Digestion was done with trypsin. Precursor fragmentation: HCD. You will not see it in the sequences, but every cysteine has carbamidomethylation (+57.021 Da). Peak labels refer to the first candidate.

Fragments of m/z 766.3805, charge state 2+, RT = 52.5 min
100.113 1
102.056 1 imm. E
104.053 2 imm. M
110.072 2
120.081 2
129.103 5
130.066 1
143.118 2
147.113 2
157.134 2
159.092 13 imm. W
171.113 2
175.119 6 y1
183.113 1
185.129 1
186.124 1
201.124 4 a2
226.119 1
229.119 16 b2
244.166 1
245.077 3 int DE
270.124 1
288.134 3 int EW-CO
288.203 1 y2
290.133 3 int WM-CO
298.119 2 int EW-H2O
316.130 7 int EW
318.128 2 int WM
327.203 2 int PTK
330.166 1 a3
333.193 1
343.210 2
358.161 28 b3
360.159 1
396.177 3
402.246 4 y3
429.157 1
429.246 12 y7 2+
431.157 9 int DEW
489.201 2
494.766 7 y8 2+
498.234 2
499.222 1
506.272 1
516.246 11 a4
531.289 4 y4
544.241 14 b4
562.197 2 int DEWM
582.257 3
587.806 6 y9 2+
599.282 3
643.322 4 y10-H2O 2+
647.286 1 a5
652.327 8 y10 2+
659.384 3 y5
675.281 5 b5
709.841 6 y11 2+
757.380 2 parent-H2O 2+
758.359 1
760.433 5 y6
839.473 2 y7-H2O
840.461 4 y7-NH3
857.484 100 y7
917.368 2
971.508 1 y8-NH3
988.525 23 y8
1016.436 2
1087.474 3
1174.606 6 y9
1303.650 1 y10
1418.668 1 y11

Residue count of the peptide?
The peptide has 12 residues.

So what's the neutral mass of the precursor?
The calculation (m/z − 1.00728) × 2 returns 1530.746 Da.

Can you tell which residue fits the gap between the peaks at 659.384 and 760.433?
A residue mass of 101.048, that of threonine (T), matches the observed gap of 101.049.

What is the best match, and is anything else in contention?
LDEWMPTKENLR (almost certain)

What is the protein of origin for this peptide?
Large ribosomal subunit protein mL39 (MRPL39, Q9NYK5), residues 189 to 200.

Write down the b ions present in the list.
b2, b3, b4 and b5.